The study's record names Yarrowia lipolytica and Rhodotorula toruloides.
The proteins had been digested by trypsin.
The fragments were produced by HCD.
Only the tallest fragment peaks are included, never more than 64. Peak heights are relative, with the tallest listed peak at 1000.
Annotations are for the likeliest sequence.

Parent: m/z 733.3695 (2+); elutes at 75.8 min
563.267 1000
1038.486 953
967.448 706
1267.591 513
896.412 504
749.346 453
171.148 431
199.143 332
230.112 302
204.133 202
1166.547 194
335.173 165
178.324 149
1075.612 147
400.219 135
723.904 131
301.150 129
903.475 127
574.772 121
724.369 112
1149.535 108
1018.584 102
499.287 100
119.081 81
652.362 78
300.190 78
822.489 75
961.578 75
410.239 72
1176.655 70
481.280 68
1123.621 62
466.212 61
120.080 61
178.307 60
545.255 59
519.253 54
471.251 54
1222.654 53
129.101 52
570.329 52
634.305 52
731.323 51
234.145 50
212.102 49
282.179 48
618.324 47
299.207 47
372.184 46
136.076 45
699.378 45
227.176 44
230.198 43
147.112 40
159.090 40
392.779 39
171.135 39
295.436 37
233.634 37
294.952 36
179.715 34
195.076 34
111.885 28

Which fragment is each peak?
563.27: y5
1038.49: y9
967.45: y8
1267.59: y11
896.41: y7
749.35: y6
171.15: a2
199.14: b2
230.11: TQ internal
204.13: y2
1166.55: y10
335.17: y3
400.22: VTQA internal
301.15: TQA internal
903.48: b8
724.37: prec-H2O^2
499.29: b5
300.19: b3
410.24: b4-H2O
481.28: b5-H2O
466.21: y4
120.08: Imm-F
129.10: y1-H2O
570.33: b6
634.31: y11^2
212.10: TQ-H2O internal
282.18: b3-H2O
372.18: TQAA internal
699.38: b7-H2O
147.11: y1
159.09: Imm-W

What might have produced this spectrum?
VVTQAAFWPMMGK [secure]
Likely interfering peptide: DSSTGGPLVFSALSK, 2+, precursor 733.38. Ions: y2 234.15, y6 652.36, y10 1018.58, y11 1075.61, y12 1176.66